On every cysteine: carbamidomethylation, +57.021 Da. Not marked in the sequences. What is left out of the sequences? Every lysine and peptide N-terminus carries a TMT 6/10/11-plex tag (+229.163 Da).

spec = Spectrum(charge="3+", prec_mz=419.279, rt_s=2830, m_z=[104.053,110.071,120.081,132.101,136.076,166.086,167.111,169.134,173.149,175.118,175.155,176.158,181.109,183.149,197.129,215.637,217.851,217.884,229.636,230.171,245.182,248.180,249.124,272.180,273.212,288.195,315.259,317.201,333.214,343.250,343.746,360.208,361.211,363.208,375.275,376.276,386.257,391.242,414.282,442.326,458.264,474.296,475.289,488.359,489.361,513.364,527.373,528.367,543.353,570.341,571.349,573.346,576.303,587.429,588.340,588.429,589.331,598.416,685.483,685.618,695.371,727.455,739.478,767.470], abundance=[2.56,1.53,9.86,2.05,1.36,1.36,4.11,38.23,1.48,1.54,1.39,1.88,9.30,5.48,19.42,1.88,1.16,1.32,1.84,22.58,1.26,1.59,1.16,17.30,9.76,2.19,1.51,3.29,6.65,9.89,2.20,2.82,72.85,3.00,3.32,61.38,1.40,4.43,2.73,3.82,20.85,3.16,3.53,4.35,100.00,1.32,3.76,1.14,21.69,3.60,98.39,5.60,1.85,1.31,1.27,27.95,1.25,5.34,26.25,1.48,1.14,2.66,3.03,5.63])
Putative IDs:
  MPIPVIK [0.99]
PTMs: only the fixed ones; Chemical formula: C54[13C]8H108N10[15N]2O12S; Theoretical neutral mass: 1254.8139 Da; Cleavages seen: 6 of 6; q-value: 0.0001; Protein: Fumarate hydratase, mitochondrial (Fh, P14408); Species: Rattus norvegicus; Precursor neutral mass: 1254.815 Da; Residues whose order the peaks leave open: none
Fragment ions:
y1 +K: 376.276
y2 +I: 489.361
y2^2+: 245.182
y3 +V: 588.429
y4 +P: 685.483
b1 +M: 361.211
b2 +P: 458.264
b3 +I: 571.349
b5 +PV: 767.470
a1: 333.214
a3: 543.353
a5: 739.478
internal PV-CO: 169.134
internal PV: 197.129
imm(M): 104.053
whole tag: 230.171

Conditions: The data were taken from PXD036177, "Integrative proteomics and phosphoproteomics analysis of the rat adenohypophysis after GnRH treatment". Sample organism: Rattus norvegicus. enzyme=trypsin. Acquisition details: instrument Q Exactive HF, fragmentation HCD.